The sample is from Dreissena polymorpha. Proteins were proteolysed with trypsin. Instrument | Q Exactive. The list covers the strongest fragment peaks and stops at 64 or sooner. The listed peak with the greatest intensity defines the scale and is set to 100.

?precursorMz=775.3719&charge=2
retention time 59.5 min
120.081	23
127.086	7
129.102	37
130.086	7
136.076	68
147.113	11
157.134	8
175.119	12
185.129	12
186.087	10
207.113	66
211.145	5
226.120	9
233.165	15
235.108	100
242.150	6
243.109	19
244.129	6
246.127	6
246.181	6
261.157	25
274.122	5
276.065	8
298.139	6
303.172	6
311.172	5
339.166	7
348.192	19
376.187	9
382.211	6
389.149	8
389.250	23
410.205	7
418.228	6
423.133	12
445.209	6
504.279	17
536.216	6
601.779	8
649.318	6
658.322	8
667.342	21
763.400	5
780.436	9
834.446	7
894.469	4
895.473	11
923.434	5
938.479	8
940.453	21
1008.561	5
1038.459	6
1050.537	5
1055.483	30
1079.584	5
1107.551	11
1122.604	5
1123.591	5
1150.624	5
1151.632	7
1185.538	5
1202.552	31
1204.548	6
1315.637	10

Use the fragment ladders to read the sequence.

The neutral mass of the precursor (m/z 775.3719, 2+) is 1548.729 Da.

The y series is read from the C-terminus and starts from water plus a proton (19.018):
y1 147.113: +128.095 = K
y2 261.157: +114.044 = N
y3 389.250: +128.093 = K
y4 504.279: +115.029 = D
y5 667.342: +163.063 = Y
y7 940.453: +273.111 = a gap that could be C(+57.02) + L/I, or S + W
y8 1055.483: +115.030 = D
y9 1202.552: +147.069 = F
y10 1315.637: +113.085 = L/I
From the last y ion to the intact peptide (MH+): 234.10 = a gap that could be A + Y, or F + S, or H + P

The b ions, taken from the N-terminus, build up from a proton (1.007):
b2 235.108: +234.101 = a gap that could be A + Y, or F + S, or H + P
b3 348.192: +113.084 = L/I

That gives [gap 234.101]LFD[gap 273.111]YDKNK; these steps do not settle the rest. Mass does not tell L from I, so L stands for either.

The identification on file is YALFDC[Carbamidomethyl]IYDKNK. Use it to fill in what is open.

234.101: YA, 234.100 by calculation
273.111: C[Carbamidomethyl]I, 273.115 by calculation
Total: 1548.728 Da calculated, 1548.729 Da from the precursor.

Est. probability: 99%
Annotation:
120.081 imm F
129.102 y1-H2O
130.086 y1-NH3
136.076 imm Y
147.113 y1
157.134 internal-AL-CO
185.129 internal-AL
207.113 a2
235.108 b2
244.129 y2-NH3
246.127 internal-C[Carbamidomethyl]I-CO
261.157 y2
274.122 internal-C[Carbamidomethyl]I
276.065 internal-DC[Carbamidomethyl]
348.192 b3
376.187 internal-LFD
389.149 internal-DC[Carbamidomethyl]I
389.250 y3
423.133 internal-FDC[Carbamidomethyl]
504.279 y4
536.216 internal-LFDC[Carbamidomethyl]
601.779 y9(2+)
658.322 y10(2+)
667.342 y5
763.400 y6-NH3
923.434 y7-NH3
940.453 y7
1038.459 y8-NH3
1055.483 y8
1202.552 y9
1315.637 y10